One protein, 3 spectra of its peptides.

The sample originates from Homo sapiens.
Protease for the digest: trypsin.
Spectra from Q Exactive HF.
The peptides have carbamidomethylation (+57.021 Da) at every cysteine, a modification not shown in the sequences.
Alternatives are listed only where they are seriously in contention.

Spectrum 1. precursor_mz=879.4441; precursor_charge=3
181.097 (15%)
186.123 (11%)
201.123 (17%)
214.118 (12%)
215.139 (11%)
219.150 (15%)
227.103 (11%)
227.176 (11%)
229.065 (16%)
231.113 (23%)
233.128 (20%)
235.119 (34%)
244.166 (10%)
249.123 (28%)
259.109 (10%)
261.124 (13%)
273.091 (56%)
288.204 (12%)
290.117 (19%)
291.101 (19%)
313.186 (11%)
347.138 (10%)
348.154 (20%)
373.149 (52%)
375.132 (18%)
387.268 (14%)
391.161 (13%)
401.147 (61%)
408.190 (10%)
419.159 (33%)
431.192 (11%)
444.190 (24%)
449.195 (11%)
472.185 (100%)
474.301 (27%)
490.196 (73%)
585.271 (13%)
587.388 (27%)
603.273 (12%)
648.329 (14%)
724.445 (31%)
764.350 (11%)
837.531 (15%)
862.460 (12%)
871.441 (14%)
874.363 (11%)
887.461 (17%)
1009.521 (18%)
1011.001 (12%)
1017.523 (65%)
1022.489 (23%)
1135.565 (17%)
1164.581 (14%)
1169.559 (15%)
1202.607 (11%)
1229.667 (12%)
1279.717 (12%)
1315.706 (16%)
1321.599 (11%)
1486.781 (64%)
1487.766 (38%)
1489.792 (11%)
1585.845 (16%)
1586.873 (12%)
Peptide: [Acetyl]-TM[Oxidation]QALPYSTVGNSNNYLHLSVLR, probability 0.85; alternatively another sequence or form, probability 0.15
What each peak is:
181.097 (15%) <unassigned>
186.123 (11%) <unassigned>
201.123 (17%) <int TV>
214.118 (12%) <unassigned>
215.139 (11%) <unassigned>
219.150 (15%) <unassigned>
227.103 (11%) <b2-CH4SO>
227.176 (11%) <unassigned>
229.065 (16%) <unassigned>
231.113 (23%) <unassigned>
233.128 (20%) <int PY-CO>
235.119 (34%) <unassigned>
244.166 (10%) <unassigned>
249.123 (28%) <unassigned>
259.109 (10%) <unassigned>
261.124 (13%) <int PY>
273.091 (56%) <b2-H2O>
288.204 (12%) <y2>
290.117 (19%) <unassigned>
291.101 (19%) <b2>
313.186 (11%) <int QAL>
347.138 (10%) <int M[Oxidation]QA>
348.154 (20%) <int PYS>
373.149 (52%) <int GNSN>
375.132 (18%) <unassigned>
387.268 (14%) <y3>
391.161 (13%) <a3>
401.147 (61%) <b3-H2O>
408.190 (10%) <unassigned>
419.159 (33%) <b3>
431.192 (11%) <unassigned>
444.190 (24%) <unassigned>
449.195 (11%) <unassigned>
472.185 (100%) <b4-H2O>
474.301 (27%) <y4>
490.196 (73%) <b4>
585.271 (13%) <b5-H2O>
587.388 (27%) <y5>
603.273 (12%) <b5>
648.329 (14%) <unassigned>
724.445 (31%) <y6>
764.350 (11%) <unassigned>
837.531 (15%) <y7>
862.460 (12%) <unassigned>
871.441 (14%) <unassigned>
874.363 (11%) <unassigned>
887.461 (17%) <y16 2+>
1009.521 (18%) <unassigned>
1011.001 (12%) <unassigned>
1017.523 (65%) <y18 2+>
1022.489 (23%) <unassigned>
1135.565 (17%) <unassigned>
1164.581 (14%) <unassigned>
1169.559 (15%) <unassigned>
1202.607 (11%) <unassigned>
1229.667 (12%) <unassigned>
1279.717 (12%) <unassigned>
1315.706 (16%) <y11>
1321.599 (11%) <b12>
1486.781 (64%) <y13>
1487.766 (38%) <unassigned>
1489.792 (11%) <unassigned>
1585.845 (16%) <y14>
1586.873 (12%) <unassigned>

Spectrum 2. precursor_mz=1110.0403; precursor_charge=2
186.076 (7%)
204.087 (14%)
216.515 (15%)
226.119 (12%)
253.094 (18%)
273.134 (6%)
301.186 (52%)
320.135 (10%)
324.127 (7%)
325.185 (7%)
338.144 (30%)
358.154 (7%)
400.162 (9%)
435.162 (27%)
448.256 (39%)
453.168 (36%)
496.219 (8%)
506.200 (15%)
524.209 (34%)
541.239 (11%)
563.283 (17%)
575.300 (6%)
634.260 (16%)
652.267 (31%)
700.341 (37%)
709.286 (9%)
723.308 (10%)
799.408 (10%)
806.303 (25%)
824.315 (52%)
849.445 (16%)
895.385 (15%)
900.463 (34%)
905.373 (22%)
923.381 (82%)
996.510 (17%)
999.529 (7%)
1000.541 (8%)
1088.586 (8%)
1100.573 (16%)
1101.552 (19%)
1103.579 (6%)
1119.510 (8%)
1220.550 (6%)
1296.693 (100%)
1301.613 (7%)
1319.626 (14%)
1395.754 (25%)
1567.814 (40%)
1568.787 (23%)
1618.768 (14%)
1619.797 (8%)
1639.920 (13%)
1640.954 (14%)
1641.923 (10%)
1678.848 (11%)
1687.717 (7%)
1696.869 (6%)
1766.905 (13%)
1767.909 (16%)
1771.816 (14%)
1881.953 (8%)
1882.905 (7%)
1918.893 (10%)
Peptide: EAHDAQGDVPVTVTVHDFPGK, probability 0.99
What each peak is:
186.076 (7%) <unassigned>
204.087 (14%) <unassigned>
216.515 (15%) <unassigned>
226.119 (12%) <unassigned>
253.094 (18%) <int HD>
273.134 (6%) <unassigned>
301.186 (52%) <y3>
320.135 (10%) <b3-H2O>
324.127 (7%) <int AHD>
325.185 (7%) <unassigned>
338.144 (30%) <b3>
358.154 (7%) <unassigned>
400.162 (9%) <int HDF>
435.162 (27%) <b4-H2O>
448.256 (39%) <y4>
453.168 (36%) <b4>
496.219 (8%) <unassigned>
506.200 (15%) <b5-H2O>
524.209 (34%) <b5>
541.239 (11%) <unassigned>
563.283 (17%) <y5>
575.300 (6%) <unassigned>
634.260 (16%) <b6-H2O>
652.267 (31%) <b6>
700.341 (37%) <y6>
709.286 (9%) <b7>
723.308 (10%) <unassigned>
799.408 (10%) <y7>
806.303 (25%) <b8-H2O>
824.315 (52%) <b8>
849.445 (16%) <unassigned>
895.385 (15%) <a9>
900.463 (34%) <y8>
905.373 (22%) <b9-H2O>
923.381 (82%) <b9>
996.510 (17%) <unassigned>
999.529 (7%) <y9>
1000.541 (8%) <y9 13C>
1088.586 (8%) <unassigned>
1100.573 (16%) <y10>
1101.552 (19%) <unassigned>
1103.579 (6%) <unassigned>
1119.510 (8%) <b11>
1220.550 (6%) <b12>
1296.693 (100%) <y12>
1301.613 (7%) <b13-H2O>
1319.626 (14%) <b13>
1395.754 (25%) <y13>
1567.814 (40%) <y15>
1568.787 (23%) <unassigned>
1618.768 (14%) <unassigned>
1619.797 (8%) <unassigned>
1639.920 (13%) <unassigned>
1640.954 (14%) <unassigned>
1641.923 (10%) <unassigned>
1678.848 (11%) <y16-NH3>
1687.717 (7%) <unassigned>
1696.869 (6%) <unassigned>
1766.905 (13%) <y17>
1767.909 (16%) <y17 13C>
1771.816 (14%) <b17>
1881.953 (8%) <y18>
1882.905 (7%) <unassigned>
1918.893 (10%) <b18>

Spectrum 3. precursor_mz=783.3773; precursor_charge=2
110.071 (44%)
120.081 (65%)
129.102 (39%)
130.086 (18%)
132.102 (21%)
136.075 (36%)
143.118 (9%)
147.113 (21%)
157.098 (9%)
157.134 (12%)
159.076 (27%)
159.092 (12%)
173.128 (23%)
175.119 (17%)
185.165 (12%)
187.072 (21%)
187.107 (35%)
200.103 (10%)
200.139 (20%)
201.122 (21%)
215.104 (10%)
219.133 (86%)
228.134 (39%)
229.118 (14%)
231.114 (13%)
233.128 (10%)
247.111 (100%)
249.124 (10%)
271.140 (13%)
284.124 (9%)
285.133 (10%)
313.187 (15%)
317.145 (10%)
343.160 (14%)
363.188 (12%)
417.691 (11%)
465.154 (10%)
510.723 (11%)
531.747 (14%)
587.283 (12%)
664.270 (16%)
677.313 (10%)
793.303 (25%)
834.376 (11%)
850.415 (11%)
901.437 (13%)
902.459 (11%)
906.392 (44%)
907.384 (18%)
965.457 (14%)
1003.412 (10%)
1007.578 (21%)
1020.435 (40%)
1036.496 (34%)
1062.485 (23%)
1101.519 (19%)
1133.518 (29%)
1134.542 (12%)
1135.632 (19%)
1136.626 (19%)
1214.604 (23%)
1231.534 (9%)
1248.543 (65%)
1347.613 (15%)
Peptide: DAPDHQELNLDVSL, probability 0.99
What each peak is:
110.071 (44%) <imm H>
120.081 (65%) <unassigned>
129.102 (39%) <unassigned>
130.086 (18%) <unassigned>
132.102 (21%) <y1>
136.075 (36%) <unassigned>
143.118 (9%) <unassigned>
147.113 (21%) <unassigned>
157.098 (9%) <unassigned>
157.134 (12%) <unassigned>
159.076 (27%) <a2>
159.092 (12%) <unassigned>
173.128 (23%) <unassigned>
175.119 (17%) <unassigned>
185.165 (12%) <unassigned>
187.072 (21%) <b2>
187.107 (35%) <unassigned>
200.103 (10%) <unassigned>
200.139 (20%) <unassigned>
201.122 (21%) <y2-H2O>
215.104 (10%) <unassigned>
219.133 (86%) <y2>
228.134 (39%) <unassigned>
229.118 (14%) <unassigned>
231.114 (13%) <unassigned>
233.128 (10%) <unassigned>
247.111 (100%) <unassigned>
249.124 (10%) <unassigned>
271.140 (13%) <unassigned>
284.124 (9%) <b3>
285.133 (10%) <unassigned>
313.187 (15%) <unassigned>
317.145 (10%) <unassigned>
343.160 (14%) <int NLD>
363.188 (12%) <unassigned>
417.691 (11%) <unassigned>
465.154 (10%) <unassigned>
510.723 (11%) <b9 2+>
531.747 (14%) <unassigned>
587.283 (12%) <unassigned>
664.270 (16%) <b6>
677.313 (10%) <unassigned>
793.303 (25%) <b7>
834.376 (11%) <unassigned>
850.415 (11%) <unassigned>
901.437 (13%) <unassigned>
902.459 (11%) <unassigned>
906.392 (44%) <b8>
907.384 (18%) <unassigned>
965.457 (14%) <unassigned>
1003.412 (10%) <b9-NH3>
1007.578 (21%) <unassigned>
1020.435 (40%) <b9>
1036.496 (34%) <unassigned>
1062.485 (23%) <unassigned>
1101.519 (19%) <unassigned>
1133.518 (29%) <b10>
1134.542 (12%) <unassigned>
1135.632 (19%) <unassigned>
1136.626 (19%) <unassigned>
1214.604 (23%) <unassigned>
1231.534 (9%) <unassigned>
1248.543 (65%) <b11>
1347.613 (15%) <b12>

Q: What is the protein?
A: Complement C3 (C3, P01024).